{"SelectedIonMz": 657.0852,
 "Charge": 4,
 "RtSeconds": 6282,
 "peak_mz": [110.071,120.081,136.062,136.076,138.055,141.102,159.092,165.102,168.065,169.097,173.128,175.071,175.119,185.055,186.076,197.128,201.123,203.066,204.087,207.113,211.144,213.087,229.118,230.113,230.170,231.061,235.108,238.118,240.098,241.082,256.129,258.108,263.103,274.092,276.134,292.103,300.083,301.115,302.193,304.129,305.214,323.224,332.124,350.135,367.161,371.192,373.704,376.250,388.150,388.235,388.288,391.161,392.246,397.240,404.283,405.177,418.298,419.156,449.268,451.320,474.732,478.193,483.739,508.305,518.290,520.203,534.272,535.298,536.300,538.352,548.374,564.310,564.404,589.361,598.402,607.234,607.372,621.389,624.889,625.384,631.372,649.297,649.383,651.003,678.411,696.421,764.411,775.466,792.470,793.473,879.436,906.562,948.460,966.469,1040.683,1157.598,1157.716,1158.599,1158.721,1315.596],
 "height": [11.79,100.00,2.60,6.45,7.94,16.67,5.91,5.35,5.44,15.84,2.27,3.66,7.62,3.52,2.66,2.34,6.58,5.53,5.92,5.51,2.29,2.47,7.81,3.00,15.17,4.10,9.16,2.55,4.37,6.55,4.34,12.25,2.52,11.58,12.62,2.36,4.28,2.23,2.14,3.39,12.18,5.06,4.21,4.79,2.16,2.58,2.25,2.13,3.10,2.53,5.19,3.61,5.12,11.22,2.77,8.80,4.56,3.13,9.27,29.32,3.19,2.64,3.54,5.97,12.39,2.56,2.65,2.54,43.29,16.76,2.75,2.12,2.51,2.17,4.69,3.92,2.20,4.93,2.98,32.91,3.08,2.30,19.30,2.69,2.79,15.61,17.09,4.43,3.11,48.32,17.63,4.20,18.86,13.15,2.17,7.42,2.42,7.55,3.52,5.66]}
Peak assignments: 451.320 y1 +K(tmtpro), 538.352 y2 +S, 625.384 y3 +S, 696.421 y4 +A, 793.473 y5 +P, 397.240 y5++, 906.562 y6 +L, 392.246 b1 +(tmtpro)-S, 449.268 b2 +G, 536.300 b3 +S, 649.383 b4 +L, 764.411 b5 +D, 879.436 b6 +D, 966.469 b7 +S, 1315.596 b10 +FSD, 607.372 y3-H2O, 678.411 y4-H2O, 775.466 y5-H2O, 388.235 y5-H2O++, 518.290 b3-H2O, 631.372 b4-H2O, 948.460 b7-H2O, 508.305 a3, 621.389 a4, 141.102 internal PA-CO, 169.097 internal PA, 173.128 internal SL-CO, 175.071 internal SS, 185.055 internal DS-H2O, 201.123 internal SL, 203.066 internal DS, 207.113 internal SF-CO, 211.144 internal LP, 229.118 internal LD, 230.113 internal QE-CO, 231.061 internal DD, 235.108 internal SF, 238.118 internal PAS-H2O, 240.098 internal QE-H2O, 256.129 internal PAS, 258.108 internal QE, 263.103 internal DF, 276.134 internal FQ, 332.124 internal DSF-H2O, 350.135 internal DSF, 371.192 internal QEL, 391.161 internal DFQ, 405.177 internal FQE, 478.193 internal SDFQ, 520.203 internal DFQE, 120.081 Imm-F, 305.214 intact tag
First choice: (tmtpro)-SGSLDDSFSDFQELPASSK(tmtpro), probability 99%
Modifications: a TMTpro tag on the N-terminus and a TMTpro tag on K19
Explained intensity: 75%
Backbone bonds with an ion: 14 of 18
From protein: Synergin gamma (SYNRG, Q9UMZ2)
Species: Homo sapiens
Neutral mass: 2624.312 Da
Residues whose order the peaks leave open: F8-D10, F11-E13

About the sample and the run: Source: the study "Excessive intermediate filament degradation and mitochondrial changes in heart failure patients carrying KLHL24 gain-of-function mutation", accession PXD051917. This sample is of Homo sapiens origin. The protease here was trypsin. Spectra were acquired by HCD fragmentation; the instrument was Orbitrap Exploris 480.